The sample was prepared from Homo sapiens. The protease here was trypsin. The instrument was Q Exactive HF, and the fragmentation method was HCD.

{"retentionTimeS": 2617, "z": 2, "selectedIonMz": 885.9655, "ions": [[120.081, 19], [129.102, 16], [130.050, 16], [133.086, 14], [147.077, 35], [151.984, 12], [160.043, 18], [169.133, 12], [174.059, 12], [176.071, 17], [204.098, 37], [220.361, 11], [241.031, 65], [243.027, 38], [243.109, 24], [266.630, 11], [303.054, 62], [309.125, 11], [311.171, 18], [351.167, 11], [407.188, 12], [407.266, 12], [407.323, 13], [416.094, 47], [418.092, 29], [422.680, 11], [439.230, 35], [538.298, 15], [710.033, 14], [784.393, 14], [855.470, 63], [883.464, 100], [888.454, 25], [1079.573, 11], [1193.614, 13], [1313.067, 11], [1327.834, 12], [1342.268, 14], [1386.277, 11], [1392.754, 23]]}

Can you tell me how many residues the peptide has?
Its length is 15 residues.

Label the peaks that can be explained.
147.08,y1
204.10,y2
351.17,y3
888.45,y8
784.39,b6
883.46,b7
1079.57,b9
1193.61,b10
130.05,y1-NH3
855.47,a7
311.17,internal-PVN
439.23,internal-PVNQ
538.30,internal-PVNQV
120.08,imm(F)

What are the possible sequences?
ERLEQQVPVNQVFGQ - very high

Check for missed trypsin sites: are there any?
1 skipped, after R2.

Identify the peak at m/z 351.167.
The ion y3 accounts for m/z 351.167: the last 3 residues (FGQ), charge 1+.

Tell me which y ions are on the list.
y1, y2, y3 and y8.

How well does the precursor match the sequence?
The deviation from the calculated m/z of 885.9603 is +5.9 ppm.